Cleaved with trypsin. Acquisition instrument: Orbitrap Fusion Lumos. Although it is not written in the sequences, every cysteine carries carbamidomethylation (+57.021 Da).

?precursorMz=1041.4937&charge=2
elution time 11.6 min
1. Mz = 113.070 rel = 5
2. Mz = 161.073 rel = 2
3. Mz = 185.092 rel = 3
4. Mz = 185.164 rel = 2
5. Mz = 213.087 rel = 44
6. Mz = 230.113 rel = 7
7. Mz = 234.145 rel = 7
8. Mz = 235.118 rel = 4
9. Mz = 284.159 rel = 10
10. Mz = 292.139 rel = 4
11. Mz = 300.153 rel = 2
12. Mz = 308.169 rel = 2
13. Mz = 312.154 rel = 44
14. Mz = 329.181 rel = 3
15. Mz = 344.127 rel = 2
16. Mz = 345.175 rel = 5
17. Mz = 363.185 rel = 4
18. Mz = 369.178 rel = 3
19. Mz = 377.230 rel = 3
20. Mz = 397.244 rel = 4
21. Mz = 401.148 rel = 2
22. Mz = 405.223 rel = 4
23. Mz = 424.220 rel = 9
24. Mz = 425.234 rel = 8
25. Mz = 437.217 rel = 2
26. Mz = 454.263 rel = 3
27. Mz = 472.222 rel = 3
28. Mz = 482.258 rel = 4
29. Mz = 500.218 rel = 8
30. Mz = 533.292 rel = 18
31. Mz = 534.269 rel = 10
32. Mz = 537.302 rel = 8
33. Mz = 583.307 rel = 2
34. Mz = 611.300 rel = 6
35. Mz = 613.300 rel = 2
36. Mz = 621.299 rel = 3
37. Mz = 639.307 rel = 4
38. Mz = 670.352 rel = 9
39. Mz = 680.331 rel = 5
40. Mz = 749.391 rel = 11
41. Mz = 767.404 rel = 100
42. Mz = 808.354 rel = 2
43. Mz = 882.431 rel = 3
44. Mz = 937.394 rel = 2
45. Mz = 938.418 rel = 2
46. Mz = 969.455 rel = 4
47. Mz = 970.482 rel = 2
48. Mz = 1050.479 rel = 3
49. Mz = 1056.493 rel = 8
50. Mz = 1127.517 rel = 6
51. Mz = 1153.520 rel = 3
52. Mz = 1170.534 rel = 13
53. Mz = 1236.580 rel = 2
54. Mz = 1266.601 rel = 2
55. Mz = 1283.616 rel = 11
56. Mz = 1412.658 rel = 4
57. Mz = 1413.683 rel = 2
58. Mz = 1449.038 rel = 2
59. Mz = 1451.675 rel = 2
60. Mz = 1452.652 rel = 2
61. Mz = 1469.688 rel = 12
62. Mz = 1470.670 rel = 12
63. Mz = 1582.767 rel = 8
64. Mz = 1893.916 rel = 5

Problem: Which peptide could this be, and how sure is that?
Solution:
1. GMPDVLGELNSSDPHGIESK	99%

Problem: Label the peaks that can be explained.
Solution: y2+ at 234.145, y3+ at 363.185, y5+ at 533.292, y6+ at 670.352, y7+ at 767.404, y8+ at 882.431, y9+ at 969.455, y10+ at 1056.493, y11+ at 1170.534, y12+ at 1283.616, y14+ at 1469.688, y15+ at 1582.767, y18+ at 1893.916, b4+ at 401.148, b5+ at 500.218, b6+ at 613.300, y3-H2O+ at 345.175, y7-H2O+ at 749.391, y11-NH3+ at 1153.520, y12-NH3+ at 1266.601, y14-H2O+ at 1451.675, y14-NH3+ at 1452.652, a2+ at 161.073, a5+ at 472.222, int PD-CO at 185.092, int PD at 213.087, int PH at 235.118, int PHG at 292.139, int LGE at 300.153, int HGI at 308.169, int PDV at 312.154, int MPD at 344.127, int PHGI at 405.223, int HGIE at 437.217, int PDVLG at 482.258, int PHGIE at 534.269, int PDVLGE at 611.300, int PHGIES at 621.299